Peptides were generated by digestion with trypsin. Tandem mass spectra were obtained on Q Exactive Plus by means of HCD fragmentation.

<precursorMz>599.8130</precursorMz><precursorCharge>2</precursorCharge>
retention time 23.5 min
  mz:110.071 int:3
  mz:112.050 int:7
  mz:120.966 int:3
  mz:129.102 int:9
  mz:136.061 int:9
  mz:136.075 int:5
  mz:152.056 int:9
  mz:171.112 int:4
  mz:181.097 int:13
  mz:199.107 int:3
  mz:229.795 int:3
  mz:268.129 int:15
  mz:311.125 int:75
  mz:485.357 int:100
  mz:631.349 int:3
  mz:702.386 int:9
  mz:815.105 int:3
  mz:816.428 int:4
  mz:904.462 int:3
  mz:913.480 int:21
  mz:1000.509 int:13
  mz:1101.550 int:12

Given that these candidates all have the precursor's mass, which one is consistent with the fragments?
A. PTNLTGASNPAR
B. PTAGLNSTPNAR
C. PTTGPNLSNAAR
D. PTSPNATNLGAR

D, i.e. PTSPNATNLGAR. The b and y ion matches total 3 for A, 3 for B, 4 for C and 7 for D.

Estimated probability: 0.99
Ion assignments: 171.112 a2 | 181.097 b2-H2O | 199.107 b2 | 268.129 b3-H2O | 631.349 y6 | 702.386 y7 | 816.428 y8 | 913.480 y9 | 1000.509 y10 | 1101.550 y11